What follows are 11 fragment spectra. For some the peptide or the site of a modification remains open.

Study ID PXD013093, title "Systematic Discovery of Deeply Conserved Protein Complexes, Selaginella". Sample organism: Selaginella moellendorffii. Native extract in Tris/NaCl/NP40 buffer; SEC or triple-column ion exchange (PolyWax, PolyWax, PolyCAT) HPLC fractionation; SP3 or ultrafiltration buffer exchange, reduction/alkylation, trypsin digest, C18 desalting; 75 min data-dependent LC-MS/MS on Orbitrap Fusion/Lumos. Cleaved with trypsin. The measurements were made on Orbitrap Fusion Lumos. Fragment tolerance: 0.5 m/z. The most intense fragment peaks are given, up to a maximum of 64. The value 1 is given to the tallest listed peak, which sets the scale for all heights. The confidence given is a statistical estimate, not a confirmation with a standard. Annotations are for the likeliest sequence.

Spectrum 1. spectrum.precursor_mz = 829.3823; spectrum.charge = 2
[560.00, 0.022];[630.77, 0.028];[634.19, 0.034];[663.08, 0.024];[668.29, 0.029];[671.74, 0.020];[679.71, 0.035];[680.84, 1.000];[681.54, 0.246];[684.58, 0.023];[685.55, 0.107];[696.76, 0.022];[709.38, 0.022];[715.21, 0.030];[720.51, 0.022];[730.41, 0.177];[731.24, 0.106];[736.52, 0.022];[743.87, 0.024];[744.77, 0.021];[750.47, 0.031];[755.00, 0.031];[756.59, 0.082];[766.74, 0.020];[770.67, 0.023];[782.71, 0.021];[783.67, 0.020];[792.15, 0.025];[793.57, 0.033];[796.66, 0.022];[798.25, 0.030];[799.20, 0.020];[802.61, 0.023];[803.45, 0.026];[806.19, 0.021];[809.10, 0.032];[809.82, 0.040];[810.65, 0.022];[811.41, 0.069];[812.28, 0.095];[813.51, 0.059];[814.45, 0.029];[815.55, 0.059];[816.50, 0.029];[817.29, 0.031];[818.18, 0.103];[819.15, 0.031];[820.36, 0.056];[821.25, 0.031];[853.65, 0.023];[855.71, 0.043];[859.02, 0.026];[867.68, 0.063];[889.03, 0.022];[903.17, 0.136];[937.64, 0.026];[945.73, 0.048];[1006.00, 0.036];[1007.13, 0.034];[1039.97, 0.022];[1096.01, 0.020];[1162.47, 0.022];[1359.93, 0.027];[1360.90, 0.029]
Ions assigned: nothing assigned
Candidate: none found
Neutral mass: 1656.750 Da

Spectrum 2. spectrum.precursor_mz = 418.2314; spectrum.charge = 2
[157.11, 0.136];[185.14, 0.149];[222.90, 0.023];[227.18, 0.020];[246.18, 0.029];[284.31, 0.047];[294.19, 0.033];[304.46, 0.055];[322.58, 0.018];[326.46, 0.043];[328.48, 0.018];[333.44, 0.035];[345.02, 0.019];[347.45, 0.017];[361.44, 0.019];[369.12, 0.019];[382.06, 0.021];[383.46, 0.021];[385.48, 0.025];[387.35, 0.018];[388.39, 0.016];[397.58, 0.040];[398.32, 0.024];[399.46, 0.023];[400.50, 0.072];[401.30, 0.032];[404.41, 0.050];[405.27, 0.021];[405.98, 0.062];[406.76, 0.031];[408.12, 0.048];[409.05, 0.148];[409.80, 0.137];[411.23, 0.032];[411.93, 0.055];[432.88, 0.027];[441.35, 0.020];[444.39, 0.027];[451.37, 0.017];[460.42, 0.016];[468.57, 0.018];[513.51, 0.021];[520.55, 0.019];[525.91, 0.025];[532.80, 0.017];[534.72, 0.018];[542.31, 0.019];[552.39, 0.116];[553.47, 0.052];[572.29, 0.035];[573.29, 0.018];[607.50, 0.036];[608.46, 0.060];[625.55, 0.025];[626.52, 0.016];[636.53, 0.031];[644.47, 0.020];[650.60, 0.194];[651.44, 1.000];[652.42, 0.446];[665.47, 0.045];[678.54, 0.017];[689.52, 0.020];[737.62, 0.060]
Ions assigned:
294.19,y2 +FK
552.39,y4 +EE
651.44,y5 +V
185.14,b2 +AI
284.31,b3 +V
689.52,b6 +EEF
157.11,a2
409.05,p-H2O(2+)
553.47,y4 iso1
652.42,y5 iso1
Candidate: AIVEEFK (very low, 30%)
Neutral mass: 834.448 Da

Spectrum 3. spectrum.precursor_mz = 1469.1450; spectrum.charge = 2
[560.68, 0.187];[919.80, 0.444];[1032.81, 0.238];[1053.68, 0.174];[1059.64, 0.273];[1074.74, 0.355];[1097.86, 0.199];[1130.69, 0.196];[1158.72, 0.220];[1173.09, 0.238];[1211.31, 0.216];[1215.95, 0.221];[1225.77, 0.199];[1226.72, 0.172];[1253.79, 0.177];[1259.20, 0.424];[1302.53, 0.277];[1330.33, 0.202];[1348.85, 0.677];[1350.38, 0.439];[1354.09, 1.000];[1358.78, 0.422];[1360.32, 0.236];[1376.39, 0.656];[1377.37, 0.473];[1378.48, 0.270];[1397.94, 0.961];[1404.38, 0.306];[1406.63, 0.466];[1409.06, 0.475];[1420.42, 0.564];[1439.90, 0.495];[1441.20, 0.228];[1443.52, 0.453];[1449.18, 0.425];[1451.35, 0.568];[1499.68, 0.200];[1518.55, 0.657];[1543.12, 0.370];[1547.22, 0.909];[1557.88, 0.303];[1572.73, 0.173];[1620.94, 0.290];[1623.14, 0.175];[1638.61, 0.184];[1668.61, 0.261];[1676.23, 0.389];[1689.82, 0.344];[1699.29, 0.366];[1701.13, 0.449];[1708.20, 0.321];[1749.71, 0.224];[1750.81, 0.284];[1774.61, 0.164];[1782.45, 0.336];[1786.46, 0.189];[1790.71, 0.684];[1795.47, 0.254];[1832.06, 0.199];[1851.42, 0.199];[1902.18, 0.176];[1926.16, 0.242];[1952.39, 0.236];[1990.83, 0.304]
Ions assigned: nothing assigned
Candidate: unassigned
Neutral mass: 2936.275 Da

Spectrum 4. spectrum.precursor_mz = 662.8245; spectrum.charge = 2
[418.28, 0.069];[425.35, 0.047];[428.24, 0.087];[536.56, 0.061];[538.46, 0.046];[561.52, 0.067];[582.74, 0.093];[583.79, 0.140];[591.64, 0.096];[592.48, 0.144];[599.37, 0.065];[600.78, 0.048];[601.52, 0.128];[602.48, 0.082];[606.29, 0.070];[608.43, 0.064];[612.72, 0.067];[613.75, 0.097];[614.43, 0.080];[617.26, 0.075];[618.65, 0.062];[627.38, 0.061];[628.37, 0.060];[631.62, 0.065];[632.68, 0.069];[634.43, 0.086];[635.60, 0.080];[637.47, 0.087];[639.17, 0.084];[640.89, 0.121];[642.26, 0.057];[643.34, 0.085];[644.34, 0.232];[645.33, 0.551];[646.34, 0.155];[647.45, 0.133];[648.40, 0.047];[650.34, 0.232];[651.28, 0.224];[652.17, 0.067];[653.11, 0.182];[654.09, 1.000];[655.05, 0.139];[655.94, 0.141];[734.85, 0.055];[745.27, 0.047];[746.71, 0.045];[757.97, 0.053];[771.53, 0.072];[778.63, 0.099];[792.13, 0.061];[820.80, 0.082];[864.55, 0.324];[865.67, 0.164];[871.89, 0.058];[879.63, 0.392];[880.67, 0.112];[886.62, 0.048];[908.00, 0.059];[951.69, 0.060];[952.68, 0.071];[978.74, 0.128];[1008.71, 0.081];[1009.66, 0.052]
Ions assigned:
536.56,y4
778.63,y6 +LE
879.63,y7 +T
978.74,y8 +V
771.53,b8-H2O
654.09,p-H2O(2+)
880.67,y7 iso1
Candidate: STGTVTLEM(ox)VDR (moderate, 65%)
Neutral mass: 1323.634 Da

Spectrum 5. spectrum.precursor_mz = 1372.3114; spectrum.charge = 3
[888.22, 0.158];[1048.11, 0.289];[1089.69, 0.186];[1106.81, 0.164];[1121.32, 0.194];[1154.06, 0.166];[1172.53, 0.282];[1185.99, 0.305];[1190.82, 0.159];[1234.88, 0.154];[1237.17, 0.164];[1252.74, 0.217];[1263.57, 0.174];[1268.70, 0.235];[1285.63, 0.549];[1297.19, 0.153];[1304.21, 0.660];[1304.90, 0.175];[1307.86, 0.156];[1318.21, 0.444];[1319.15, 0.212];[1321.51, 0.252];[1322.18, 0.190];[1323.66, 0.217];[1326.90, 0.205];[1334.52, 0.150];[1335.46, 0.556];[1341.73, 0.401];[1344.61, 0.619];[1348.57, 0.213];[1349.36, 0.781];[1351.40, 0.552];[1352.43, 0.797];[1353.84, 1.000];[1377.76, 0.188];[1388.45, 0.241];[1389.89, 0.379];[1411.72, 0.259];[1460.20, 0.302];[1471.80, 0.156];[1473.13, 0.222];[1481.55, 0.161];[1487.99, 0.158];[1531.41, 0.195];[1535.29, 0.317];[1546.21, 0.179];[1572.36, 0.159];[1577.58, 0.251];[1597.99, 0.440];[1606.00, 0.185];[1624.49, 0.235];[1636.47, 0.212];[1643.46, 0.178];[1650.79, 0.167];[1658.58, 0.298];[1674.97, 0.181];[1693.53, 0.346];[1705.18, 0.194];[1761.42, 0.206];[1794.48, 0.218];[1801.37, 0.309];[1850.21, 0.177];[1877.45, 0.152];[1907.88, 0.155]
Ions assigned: nothing assigned
Candidate: not identified
Neutral mass: 4113.912 Da

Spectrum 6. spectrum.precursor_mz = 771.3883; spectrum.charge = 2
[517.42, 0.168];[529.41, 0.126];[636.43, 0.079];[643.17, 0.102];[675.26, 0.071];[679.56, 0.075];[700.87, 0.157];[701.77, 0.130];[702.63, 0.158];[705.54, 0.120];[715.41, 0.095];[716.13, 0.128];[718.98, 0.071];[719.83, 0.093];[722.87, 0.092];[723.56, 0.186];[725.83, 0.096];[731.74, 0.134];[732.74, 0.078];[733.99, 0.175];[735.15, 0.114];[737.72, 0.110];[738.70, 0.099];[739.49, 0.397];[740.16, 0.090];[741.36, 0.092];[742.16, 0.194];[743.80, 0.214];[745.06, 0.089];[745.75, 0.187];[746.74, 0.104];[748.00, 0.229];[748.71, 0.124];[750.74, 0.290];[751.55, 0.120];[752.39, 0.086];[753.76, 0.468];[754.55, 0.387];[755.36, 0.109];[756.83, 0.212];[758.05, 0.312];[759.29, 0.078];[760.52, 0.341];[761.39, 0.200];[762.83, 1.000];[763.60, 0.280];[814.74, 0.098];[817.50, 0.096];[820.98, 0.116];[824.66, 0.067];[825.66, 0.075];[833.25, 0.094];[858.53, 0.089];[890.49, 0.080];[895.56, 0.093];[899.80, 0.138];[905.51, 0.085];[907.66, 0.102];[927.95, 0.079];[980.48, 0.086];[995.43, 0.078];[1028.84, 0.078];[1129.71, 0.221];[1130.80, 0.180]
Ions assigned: nothing assigned
Candidate: unassigned
Neutral mass: 1540.762 Da

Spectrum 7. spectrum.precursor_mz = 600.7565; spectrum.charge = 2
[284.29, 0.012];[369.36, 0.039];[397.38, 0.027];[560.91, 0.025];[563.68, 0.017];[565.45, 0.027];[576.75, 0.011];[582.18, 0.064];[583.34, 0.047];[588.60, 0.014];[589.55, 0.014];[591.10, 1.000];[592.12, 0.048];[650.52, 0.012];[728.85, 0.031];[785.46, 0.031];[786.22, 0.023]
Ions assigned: nothing assigned
Candidate: none found
Neutral mass: 1199.498 Da

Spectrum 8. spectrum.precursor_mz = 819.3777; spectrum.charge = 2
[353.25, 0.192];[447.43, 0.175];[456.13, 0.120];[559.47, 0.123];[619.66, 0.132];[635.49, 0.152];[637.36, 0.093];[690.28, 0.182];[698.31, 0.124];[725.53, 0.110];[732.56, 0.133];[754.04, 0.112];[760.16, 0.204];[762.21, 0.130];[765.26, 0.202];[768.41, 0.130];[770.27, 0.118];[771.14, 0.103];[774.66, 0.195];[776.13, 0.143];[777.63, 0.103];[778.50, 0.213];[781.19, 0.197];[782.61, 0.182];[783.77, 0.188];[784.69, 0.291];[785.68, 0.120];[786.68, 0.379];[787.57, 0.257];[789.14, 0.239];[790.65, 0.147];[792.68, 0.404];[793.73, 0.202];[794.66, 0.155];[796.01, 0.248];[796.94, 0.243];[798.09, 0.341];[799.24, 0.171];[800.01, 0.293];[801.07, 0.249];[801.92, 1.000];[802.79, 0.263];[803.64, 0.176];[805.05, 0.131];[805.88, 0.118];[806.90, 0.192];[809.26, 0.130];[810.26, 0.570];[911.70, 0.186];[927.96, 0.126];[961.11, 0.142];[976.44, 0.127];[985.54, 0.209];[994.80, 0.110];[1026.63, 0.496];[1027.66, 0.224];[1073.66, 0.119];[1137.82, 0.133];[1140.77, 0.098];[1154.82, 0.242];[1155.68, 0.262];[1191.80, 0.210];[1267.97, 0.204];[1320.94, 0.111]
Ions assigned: nothing assigned
Candidate: no reliable match
Neutral mass: 1636.741 Da

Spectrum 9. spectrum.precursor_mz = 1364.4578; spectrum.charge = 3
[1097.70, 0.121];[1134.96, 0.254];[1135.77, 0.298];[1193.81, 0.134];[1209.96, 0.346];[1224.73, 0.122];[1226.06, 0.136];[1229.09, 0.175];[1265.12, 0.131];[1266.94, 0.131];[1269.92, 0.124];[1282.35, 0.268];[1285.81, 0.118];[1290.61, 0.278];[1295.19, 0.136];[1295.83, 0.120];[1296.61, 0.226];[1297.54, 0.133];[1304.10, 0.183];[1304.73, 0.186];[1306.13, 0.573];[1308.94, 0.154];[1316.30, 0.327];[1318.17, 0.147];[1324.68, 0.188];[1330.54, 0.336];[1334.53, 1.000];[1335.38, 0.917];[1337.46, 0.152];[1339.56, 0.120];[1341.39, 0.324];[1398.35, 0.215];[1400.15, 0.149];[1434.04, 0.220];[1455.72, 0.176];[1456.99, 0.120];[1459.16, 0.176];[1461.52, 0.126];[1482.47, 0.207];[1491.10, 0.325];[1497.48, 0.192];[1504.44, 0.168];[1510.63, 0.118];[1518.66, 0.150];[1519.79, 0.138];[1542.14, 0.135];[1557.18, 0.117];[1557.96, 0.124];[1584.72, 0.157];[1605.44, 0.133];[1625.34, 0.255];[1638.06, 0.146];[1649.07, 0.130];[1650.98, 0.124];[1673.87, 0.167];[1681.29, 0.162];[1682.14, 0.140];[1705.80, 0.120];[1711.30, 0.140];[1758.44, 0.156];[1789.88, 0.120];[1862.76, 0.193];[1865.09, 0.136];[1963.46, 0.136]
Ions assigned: nothing assigned
Candidate: unknown
Neutral mass: 4090.352 Da

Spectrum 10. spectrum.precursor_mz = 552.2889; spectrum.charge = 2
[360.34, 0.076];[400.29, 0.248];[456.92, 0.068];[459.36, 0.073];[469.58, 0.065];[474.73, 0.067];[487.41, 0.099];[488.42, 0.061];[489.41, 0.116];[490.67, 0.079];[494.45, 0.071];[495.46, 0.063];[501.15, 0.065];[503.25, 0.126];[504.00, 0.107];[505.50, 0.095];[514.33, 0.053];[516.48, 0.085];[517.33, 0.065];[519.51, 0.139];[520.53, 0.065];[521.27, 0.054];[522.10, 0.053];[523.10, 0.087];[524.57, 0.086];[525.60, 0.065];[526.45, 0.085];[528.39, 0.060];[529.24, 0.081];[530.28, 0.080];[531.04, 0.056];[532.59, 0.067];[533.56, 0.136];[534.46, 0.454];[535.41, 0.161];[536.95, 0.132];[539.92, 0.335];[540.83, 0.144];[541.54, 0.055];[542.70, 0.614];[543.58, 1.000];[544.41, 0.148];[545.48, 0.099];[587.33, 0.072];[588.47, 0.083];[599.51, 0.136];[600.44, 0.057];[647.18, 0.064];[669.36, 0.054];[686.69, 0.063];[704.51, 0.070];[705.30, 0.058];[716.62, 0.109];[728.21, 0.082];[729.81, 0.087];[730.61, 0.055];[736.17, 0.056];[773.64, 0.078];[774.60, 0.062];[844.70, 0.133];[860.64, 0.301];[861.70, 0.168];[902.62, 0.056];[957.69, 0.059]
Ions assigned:
489.41,y4
588.47,y5 +V
773.64,y7 +NA
860.64,y8 +S
516.48,b5
716.62,b7 +VT
844.70,b8 +Q
957.69,b9 +L
543.58,p-H2O(2+)
861.70,y8 iso1
Candidate: NESNAVTQLK (moderate, 75%)
Neutral mass: 1102.563 Da

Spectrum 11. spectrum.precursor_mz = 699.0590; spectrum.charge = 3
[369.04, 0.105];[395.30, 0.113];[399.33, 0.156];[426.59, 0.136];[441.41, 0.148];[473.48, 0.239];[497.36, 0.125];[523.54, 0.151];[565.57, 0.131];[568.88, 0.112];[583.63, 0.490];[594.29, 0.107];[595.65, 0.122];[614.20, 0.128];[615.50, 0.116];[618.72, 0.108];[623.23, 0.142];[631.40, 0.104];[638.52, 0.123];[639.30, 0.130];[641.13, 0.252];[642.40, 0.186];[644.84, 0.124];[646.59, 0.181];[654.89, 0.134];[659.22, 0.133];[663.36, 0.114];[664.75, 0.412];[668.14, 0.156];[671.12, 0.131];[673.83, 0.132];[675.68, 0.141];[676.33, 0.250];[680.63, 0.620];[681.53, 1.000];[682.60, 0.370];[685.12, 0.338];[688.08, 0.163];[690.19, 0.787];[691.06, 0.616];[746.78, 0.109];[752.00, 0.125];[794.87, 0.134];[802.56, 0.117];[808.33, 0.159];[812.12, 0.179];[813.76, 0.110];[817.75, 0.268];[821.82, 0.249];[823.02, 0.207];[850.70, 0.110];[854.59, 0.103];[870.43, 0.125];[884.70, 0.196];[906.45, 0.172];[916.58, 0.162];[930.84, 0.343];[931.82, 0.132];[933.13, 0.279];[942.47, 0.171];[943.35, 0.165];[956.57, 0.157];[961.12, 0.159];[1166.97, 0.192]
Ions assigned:
395.30,y3 +YGR
808.33,y7
583.63,y10(2+) +PLF
821.82,y14(2+)
906.45,y16(2+) +AV
961.12,b18(2+)
676.33,y6-NH3 or a7
Candidate: LVAAVSYLLPLFDGIQYGR (very low, 30%)
Neutral mass: 2094.155 Da